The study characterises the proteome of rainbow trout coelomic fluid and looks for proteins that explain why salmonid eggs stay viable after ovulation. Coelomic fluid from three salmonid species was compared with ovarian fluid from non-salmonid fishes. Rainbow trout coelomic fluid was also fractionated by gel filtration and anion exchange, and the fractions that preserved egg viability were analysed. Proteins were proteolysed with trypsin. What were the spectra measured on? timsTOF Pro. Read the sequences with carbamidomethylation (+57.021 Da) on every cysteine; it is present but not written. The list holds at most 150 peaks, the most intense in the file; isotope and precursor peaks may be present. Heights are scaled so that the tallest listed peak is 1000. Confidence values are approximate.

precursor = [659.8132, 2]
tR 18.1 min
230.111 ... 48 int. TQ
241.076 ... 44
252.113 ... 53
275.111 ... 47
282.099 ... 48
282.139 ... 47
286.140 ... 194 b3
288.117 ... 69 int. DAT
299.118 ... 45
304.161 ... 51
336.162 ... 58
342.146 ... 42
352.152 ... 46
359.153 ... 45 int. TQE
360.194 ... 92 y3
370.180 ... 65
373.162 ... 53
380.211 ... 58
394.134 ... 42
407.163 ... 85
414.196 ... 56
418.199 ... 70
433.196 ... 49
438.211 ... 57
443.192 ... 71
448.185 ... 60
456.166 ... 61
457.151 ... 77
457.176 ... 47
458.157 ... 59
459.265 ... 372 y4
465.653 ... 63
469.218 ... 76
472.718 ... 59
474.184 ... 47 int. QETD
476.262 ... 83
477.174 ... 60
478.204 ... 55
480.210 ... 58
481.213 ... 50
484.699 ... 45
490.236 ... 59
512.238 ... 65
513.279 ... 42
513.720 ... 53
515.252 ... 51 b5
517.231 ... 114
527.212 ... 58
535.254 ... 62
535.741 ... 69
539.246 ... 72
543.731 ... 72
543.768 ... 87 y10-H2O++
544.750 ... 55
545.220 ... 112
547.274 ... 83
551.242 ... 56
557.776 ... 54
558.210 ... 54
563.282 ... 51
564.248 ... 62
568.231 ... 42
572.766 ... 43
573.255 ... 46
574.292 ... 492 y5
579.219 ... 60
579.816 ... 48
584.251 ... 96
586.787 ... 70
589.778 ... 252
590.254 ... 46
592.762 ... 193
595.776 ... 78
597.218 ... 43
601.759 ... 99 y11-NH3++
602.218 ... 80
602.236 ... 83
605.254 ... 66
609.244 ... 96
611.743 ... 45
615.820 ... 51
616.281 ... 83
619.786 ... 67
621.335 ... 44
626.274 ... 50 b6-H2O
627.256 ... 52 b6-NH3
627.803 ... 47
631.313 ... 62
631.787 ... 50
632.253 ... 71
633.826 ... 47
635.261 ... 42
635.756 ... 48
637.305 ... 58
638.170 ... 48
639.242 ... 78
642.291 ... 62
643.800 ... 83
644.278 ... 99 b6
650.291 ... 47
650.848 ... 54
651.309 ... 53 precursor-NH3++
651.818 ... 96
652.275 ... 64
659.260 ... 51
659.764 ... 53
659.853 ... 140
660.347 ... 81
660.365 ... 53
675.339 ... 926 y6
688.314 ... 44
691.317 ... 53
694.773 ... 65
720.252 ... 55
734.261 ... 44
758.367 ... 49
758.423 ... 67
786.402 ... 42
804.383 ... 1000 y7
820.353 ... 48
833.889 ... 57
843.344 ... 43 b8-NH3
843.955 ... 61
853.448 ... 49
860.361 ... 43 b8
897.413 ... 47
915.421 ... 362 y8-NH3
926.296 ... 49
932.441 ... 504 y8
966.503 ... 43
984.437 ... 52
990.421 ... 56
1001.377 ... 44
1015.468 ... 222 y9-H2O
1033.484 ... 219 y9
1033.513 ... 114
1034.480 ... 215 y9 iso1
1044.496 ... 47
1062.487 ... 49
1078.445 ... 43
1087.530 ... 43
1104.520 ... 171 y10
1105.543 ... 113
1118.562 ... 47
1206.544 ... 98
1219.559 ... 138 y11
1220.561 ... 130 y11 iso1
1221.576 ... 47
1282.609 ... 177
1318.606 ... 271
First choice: VDATQETDVANR (99%)
Formula: C52H87N17O23
Calculated monoisotopic mass: 1317.6161 Da
Error: -3.2 ppm
Matched intensity: 42%
Backbone bonds with an ion: 9 of 11
From protein: Protein disulfide-isomerase (PDIA4, A0A674BAK3)
Stretches of unproven order: A10-R12